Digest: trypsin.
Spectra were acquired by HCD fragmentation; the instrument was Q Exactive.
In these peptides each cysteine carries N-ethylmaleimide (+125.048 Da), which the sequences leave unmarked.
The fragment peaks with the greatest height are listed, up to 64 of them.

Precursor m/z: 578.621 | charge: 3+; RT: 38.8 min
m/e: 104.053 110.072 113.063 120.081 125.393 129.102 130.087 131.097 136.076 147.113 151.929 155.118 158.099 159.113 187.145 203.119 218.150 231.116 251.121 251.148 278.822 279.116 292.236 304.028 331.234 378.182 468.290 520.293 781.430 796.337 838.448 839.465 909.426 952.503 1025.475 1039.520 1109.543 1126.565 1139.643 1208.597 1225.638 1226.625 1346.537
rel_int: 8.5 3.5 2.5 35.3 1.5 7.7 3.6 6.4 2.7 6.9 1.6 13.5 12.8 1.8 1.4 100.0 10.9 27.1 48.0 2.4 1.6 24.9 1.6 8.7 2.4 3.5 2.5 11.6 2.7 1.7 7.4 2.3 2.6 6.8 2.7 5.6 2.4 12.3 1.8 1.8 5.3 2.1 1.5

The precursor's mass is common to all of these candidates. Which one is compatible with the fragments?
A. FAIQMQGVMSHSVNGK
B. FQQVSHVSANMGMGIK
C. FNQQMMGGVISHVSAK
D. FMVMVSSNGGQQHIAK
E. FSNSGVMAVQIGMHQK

D

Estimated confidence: confident, 99%
Matched peaks:
mz,ion
104.053,imm(M)
110.072,imm(H)
120.081,imm(F)
129.102,y1-H2O
130.087,y1-NH3
147.113,y1
203.119,int MV-CO
218.150,y2
231.116,int MV
251.121,a2
251.148,int HI
279.116,b2
331.234,y3
378.182,b3
468.290,y4
781.430,y7
838.448,y8
952.503,y9
1039.520,y10
1109.543,y11-NH3
1126.565,y11
1208.597,y12-NH3
1225.638,y12